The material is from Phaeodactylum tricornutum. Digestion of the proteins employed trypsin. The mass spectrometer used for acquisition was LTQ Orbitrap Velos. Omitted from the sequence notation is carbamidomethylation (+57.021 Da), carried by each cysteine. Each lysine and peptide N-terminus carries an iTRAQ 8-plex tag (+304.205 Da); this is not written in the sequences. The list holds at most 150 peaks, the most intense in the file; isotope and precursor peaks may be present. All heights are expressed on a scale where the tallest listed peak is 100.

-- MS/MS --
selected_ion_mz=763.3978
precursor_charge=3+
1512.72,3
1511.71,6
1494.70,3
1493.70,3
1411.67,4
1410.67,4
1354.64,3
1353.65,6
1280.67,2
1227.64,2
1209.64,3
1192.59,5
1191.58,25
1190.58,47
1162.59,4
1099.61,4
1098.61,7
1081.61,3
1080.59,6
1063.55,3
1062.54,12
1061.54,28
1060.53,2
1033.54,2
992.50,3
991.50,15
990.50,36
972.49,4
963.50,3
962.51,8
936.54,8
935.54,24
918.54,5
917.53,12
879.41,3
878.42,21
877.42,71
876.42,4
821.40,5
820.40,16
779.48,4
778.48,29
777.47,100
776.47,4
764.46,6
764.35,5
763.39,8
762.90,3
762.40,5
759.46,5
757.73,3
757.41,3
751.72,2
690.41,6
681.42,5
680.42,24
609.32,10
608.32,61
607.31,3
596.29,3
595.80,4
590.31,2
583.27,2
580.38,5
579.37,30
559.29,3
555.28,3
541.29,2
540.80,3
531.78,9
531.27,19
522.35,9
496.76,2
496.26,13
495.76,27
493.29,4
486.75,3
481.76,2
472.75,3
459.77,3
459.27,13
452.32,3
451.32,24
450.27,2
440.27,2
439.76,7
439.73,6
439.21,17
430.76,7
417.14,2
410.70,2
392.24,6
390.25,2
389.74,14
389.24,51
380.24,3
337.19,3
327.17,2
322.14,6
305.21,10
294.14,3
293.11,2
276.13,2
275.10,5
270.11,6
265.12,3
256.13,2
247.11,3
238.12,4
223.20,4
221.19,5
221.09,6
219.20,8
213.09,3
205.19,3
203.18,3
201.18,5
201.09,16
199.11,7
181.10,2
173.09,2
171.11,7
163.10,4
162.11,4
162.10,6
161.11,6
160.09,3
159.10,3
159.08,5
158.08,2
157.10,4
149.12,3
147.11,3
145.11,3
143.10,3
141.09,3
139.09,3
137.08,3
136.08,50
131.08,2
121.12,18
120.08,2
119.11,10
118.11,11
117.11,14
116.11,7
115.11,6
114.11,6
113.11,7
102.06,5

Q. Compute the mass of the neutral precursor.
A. 2287.172 Da; that is (m/z − 1.00728) times 3.

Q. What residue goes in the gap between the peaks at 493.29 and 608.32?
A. For a gap of 115.03, the match is aspartate (D), with residue mass 115.03.

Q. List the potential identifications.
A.
#1 STDPDGLAEYGTPTGAK [0.99]

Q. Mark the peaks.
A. imm(E) at 102.06, tag reporter at 113.11, tag reporter at 114.11, tag reporter at 115.11, tag reporter at 116.11, tag reporter at 117.11, tag reporter at 118.11, tag reporter at 119.11, tag reporter at 121.12, int. GT-CO at 131.08, imm(Y) at 136.08, imm(Y)+i at 137.08, int. GT at 159.08, int. GL at 171.11, int. AE-CO at 173.09, int. TP-H2O at 181.10, int. TP at 199.11, int. AE at 201.09, int. DP at 213.09, int. YG at 221.09, int. GTP at 256.13, int. EY-CO at 265.12, int. PDG at 270.11, int. EY-H2O at 275.10, int. EY at 293.11, intact tag at 305.21, int. YGT at 322.14, int. PTGA at 327.17, y5-H2O²⁺ at 380.24, y5²⁺ at 389.24, y5²⁺+i at 389.74, y5²⁺+2i at 390.25, b1 at 392.24, y6-H2O²⁺ at 430.76, y6²⁺ at 439.76, y1 at 451.32, y1+i at 452.32, y7-H2O²⁺ at 459.27, y7-H2O²⁺+i at 459.77, b2 at 493.29, y2 at 522.35, y8-H2O²⁺ at 540.80, y8-NH3²⁺ at 541.29, y3 at 579.37, y3+i at 580.38, b3-H2O at 590.31, b3 at 608.32, b3+i at 609.32, y4 at 680.42, y4+i at 681.42, p-NH3³⁺ at 757.73, y5-H2O at 759.46, y5 at 777.47, y5+i at 778.48, y5+2i at 779.48, b5 at 820.40, b5+i at 821.40, b6 at 877.42, b6+i at 878.42, b6+2i at 879.41, y7-H2O at 917.53, y7-H2O+i at 918.54, y7 at 935.54, y7+i at 936.54, a7 at 962.51, a7+i at 963.50, b7-H2O at 972.49, b7 at 990.50, b7+i at 991.50, b7+2i at 992.50, a8 at 1033.54, b8 at 1061.54, b8+i at 1062.54, b8+2i at 1063.55, y8-H2O at 1080.59, y8 at 1098.61, y8+i at 1099.61, a9 at 1162.59, b9 at 1190.58, b9+i at 1191.58, b9+2i at 1192.59, y9-H2O at 1209.64, y9 at 1227.64, y10-H2O at 1280.67, b10 at 1353.65, b10+i at 1354.64, b11 at 1410.67, b11+i at 1411.67, b12-H2O at 1493.70, b12-H2O+i at 1494.70, b12 at 1511.71, b12+i at 1512.72

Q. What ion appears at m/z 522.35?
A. The identity of the m/z 522.35 peak is y2: the last 2 residues (AK), charge 1+.

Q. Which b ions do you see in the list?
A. b1, b2, b3, b5, b6, b7, b8, b9, b10, b11 and b12.